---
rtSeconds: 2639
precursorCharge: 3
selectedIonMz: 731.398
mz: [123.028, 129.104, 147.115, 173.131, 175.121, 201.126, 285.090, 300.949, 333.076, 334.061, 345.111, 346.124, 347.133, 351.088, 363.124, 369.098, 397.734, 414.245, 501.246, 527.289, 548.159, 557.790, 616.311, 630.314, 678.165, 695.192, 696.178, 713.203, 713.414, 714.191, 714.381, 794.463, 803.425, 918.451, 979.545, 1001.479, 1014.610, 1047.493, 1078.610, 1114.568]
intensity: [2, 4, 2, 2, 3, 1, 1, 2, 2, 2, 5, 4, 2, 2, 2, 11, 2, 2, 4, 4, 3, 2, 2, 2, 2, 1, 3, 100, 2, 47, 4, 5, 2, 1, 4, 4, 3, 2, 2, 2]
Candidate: M[Oxidation]RPTQIEEIVGQPHLVGSGK 0.90
Modifications: oxidation on M1
Intensity explained: 13%
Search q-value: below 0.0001
Order not shown by the fragments: M1-Q5, I6-E8, G11-Q12, P13-G19
Ion assignments: 147.115 (y_1) | 794.463 (y_8) | 397.734 (y_8(2+)) | 979.545 (y_10) | 1078.610 (y_11) | 630.314 (b_5) | 1001.479 (b_8) | 501.246 (b_8(2+)) | 1114.568 (b_9) | 557.790 (b_9(2+)) | 129.104 (y_1-H2O)

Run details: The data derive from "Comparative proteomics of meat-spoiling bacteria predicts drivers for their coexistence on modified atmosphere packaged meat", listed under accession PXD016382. The protein sample was treated with trypsin for digestion. The spectra come from Q Exactive HF-X, and fragmentation was by HCD.